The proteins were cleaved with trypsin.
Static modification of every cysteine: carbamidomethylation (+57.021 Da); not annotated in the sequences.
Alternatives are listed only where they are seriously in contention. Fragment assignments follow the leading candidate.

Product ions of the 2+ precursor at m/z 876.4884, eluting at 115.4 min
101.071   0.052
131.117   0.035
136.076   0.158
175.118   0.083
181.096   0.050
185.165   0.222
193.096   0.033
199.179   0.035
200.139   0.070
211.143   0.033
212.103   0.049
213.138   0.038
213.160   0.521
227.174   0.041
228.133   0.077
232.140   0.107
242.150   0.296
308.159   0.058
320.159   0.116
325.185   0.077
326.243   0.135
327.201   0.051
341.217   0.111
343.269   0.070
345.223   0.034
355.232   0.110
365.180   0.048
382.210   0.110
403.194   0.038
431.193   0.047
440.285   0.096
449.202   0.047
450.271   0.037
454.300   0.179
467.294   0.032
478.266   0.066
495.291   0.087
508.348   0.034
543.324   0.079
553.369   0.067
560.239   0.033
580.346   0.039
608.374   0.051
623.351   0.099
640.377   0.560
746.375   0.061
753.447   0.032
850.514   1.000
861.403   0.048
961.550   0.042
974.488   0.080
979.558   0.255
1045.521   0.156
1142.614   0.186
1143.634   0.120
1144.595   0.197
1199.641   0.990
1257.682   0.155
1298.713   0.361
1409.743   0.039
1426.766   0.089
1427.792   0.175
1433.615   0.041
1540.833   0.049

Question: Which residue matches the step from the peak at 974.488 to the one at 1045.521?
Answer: The match is alanine (A): gap 71.033, residue mass 71.037.

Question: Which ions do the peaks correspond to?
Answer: [(175.118, "y1 +R"), (746.375, "y6"), (861.403, "y7 +D"), (974.488, "y8 +L"), (1045.521, "y9 +A"), (1144.595, "y10 +V"), (1257.682, "y11 +I"), (1427.792, "y13 +GL"), (212.103, "b2 +NP"), (325.185, "b3 +L"), (382.210, "b4 +G"), (495.291, "b5 +L"), (608.374, "b6 +I"), (308.159, "b3-NH3"), (365.180, "b4-NH3"), (478.266, "b5-NH3"), (467.294, "a5")]

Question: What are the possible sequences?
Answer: NPLGLIVALDENKEAR
Reliability: very strong
Looks chimeric with: VLIQVGYEPLPPTIGR, 2+, precursor 876.51. Ions: b2 213.160, y2 232.140, b3 326.243, y3 345.223, b4 454.300, y5 543.324, b5 553.369, y6 640.377, y8 850.514, y9 979.558, y10 1142.614, y11 1199.641, y12 1298.713, y13 1426.766